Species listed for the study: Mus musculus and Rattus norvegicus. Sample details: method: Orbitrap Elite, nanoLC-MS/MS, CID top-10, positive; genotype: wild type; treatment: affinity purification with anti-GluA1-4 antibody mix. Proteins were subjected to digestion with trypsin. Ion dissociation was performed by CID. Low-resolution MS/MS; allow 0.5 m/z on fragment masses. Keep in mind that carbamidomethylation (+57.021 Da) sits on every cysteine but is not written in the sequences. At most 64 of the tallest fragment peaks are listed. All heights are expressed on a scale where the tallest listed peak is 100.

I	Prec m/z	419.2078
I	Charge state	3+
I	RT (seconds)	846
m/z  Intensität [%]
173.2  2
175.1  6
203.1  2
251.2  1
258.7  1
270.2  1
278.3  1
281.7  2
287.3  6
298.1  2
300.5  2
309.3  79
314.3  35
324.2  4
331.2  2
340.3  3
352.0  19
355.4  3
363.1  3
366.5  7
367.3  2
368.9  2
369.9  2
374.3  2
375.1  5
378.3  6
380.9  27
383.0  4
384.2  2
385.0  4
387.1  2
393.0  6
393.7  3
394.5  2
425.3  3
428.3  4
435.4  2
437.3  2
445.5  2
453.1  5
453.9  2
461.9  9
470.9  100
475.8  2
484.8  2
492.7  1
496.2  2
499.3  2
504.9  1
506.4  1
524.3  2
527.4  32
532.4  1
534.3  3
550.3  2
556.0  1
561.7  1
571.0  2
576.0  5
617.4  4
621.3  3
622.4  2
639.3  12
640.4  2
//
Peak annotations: {"331.2": "y(2)+ +RR", "617.4": "y(5)+ +TAN", "309.3": "y(5)++", "470.9": "y(8)++ +HAN(+0.98)", "527.4": "y(9)++ +L", "352.0": "y(9)+++", "380.9": "y(10)+++ +S", "203.1": "b(2)+ +DS", "453.1": "b(4)+ +LH", "639.3": "b(6)+ +AN(+0.98)", "461.9": "y(8)-H2O++", "314.3": "y(8)+++ or y(2)-NH3+", "640.4": "b(6)+ M+1"}
Peptide matches:
* DSLHAN(+0.98)TANRR | secure
Modified residues: deamidation on N6; Formula: C49H82N20O19; Cleavages seen: 6 of 10; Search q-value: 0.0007; Precursor neutral mass: 1254.602 Da; Residues whose order the peaks leave open: A5-N6, T7-N9